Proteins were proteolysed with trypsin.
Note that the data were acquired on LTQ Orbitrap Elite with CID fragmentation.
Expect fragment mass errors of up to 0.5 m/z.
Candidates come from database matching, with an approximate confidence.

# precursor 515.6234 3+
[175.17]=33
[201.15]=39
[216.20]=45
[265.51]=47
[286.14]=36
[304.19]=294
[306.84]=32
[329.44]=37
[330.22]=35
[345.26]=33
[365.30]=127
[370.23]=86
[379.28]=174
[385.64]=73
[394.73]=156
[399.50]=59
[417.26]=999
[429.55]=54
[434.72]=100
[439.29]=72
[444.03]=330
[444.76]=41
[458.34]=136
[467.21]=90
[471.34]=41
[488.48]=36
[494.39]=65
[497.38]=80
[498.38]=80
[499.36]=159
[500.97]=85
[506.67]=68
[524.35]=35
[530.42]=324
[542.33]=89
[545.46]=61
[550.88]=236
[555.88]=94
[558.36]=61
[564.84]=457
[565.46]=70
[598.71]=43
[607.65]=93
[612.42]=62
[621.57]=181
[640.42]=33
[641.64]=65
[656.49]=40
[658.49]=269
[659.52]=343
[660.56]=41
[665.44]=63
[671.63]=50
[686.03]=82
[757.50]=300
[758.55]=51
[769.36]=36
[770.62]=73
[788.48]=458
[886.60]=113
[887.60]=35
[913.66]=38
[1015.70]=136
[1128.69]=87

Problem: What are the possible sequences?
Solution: SKLESLVEELIER
Chance of being right: 99%

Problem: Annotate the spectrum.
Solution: y1 (175.17); b2 (216.20); y2-H2O (286.14); y2 (304.19); b3 (329.44); b7-H2O 2+ (370.23); b7 2+ (379.28); y6 2+ (394.73); y3 (417.26); b8-H2O 2+ (434.72); b8 2+ (444.03); b4 (458.34); b9-H2O 2+ (499.36); y8 2+ (500.97); y4 (530.42); b5 (545.46); b10-H2O 2+ (555.88); b10 2+ (564.84); b11-H2O 2+ (612.42); b11 2+ (621.57); b6-H2O (640.42); b6 (658.49); y5 (659.52); y5 iso1 (660.56); y11 2+ (665.44); b12 2+ (686.03); b7 (757.50); b7 iso1 (758.55); y6 (788.48); b8 (886.60); b9 (1015.70); b10 (1128.69)

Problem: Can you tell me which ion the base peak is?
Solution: You are looking at y3 at m/z 417.26, which corresponds to the last 3 residues (IER), charge 1+.

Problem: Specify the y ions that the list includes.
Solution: y1, y2, y3, y4, y5, y6, y8 and y11.

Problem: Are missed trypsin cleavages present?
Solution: Count: 1. Location: after K2.